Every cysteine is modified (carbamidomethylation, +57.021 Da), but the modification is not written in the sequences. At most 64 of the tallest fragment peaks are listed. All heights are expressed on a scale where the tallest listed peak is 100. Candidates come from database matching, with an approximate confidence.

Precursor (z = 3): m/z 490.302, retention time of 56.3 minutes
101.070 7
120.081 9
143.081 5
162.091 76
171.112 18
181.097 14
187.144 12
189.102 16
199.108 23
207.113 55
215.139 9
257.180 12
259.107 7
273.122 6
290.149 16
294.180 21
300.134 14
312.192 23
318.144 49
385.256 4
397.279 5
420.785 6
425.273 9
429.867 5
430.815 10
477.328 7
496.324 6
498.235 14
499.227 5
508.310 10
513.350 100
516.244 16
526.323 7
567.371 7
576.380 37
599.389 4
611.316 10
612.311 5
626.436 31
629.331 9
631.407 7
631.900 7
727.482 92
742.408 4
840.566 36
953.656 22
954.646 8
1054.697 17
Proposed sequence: [Acetyl]-FQPTLLTLPRIK
Assignment confidence: 99%
Elemental formula: C70H117N17O17; Matched intensity: 84%; Bonds covered: 7 of 11; Protein: Plasma protease C1 inhibitor (SERPING1, P05155); Residues: 391-402; Precursor neutral mass: 1467.884 Da; Residues whose order the peaks leave open: F1-Q2, P9-K12
Peak identities:
- 101.070: immonium Q
- 120.081: immonium F
- 162.091: a1
- 171.112: int. PT-CO
- 181.097: int. PT-H2O
- 187.144: int. TL-CO
- 199.108: int. PT
- 215.139: int. TL
- 257.180: y4++
- 290.149: a2
- 294.180: int. PTL-H2O
- 300.134: b2-H2O
- 312.192: int. PTL
- 318.144: b2
- 420.785: y7++
- 425.273: int. PTLL
- 477.328: y8++
- 496.324: y4-NH3
- 498.235: b4-H2O
- 513.350: y4
- 516.244: b4
- 526.323: int. PTLLT
- 567.371: y10-H2O++
- 576.380: y10++
- 611.316: b5-H2O
- 612.311: b5-NH3
- 626.436: y5
- 629.331: b5
- 631.407: y11-H2O++
- 631.900: y11-NH3++
- 727.482: y6
- 742.408: b6
- 840.566: y7
- 953.656: y8
- 1054.697: y9

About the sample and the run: The biological material was derived from Homo sapiens. The protein sample was treated with trypsin for digestion. Precursor fragmentation: HCD.